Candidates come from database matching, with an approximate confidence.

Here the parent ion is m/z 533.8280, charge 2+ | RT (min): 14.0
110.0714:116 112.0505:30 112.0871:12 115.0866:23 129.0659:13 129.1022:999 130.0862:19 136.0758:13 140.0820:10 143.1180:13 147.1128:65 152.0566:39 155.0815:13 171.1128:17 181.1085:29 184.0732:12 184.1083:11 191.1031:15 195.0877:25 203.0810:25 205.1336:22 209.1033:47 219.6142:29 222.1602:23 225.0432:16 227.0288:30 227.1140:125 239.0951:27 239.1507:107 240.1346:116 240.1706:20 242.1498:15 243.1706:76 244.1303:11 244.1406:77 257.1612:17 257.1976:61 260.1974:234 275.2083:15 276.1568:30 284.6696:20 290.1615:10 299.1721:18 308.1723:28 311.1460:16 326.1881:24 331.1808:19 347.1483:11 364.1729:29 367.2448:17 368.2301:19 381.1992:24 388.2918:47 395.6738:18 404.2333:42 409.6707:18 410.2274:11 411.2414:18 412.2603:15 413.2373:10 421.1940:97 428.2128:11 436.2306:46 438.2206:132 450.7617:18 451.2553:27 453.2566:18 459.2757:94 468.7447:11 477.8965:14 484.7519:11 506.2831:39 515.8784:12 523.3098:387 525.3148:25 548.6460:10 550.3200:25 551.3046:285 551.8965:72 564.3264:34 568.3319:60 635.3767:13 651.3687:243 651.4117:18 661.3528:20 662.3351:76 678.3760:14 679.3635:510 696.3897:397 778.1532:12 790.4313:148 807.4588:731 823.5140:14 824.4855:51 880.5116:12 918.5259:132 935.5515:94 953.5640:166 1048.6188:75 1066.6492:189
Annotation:
b7: 807.4588
b6: 679.3635
a5: 523.3098
b5: 551.3046
a6: 651.3687
y2: 260.1974
precursor: 1066.6492
b7-NH3: 790.4313
b8-NH3: 918.5259
b4: 438.2206
b2-NH3: 227.1140
imm H: 110.0714
b4-NH3: 421.1940
b8-H2O++: 459.2757
b8: 935.5515
b2: 244.1406
b6-NH3: 662.3351
y2-NH3: 243.1706
int. KK: 257.1976
y3: 388.2918
int. HGIQ: 436.2306
b7++: 404.2333
b5++: 276.1568
b4++: 219.6142
b3-NH3: 364.1729
int. HGI: 308.1723
precursor-NH3++: 525.3148
int. HG: 195.0877
b3: 381.1992
b6-H2O: 661.3528
b6-H2O++: 331.1808
int. GIQ: 299.1721
int. QK: 257.1612
int. GI: 171.1128
int. IQ: 242.1498
y7++: 412.2603
y7: 823.5140
int. GI-CO: 143.1180
imm R-NH3: 112.0871
a4: 410.2274
Best hit: SRHGIQKKL (confidence 99%)
Formula: C46H83N17O12; Monoisotopic mass: 1065.6407 Da; Share of listed intensity explained: 59%; From protein: Sp110 nuclear body protein (SP110, Q9HB58); Taxon: Homo sapiens; Measured neutral mass: 1065.641 Da

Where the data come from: The sample was sourced from Homo sapiens. The sample: material: lung tumor tissue; clinical group: non-small cell lung carcinoma; extract: MHC class I immunoprecipitation (W6/32), eluted peptides. Protease digestion: not performed. The experiment used orbitrap as its mass spectrometer.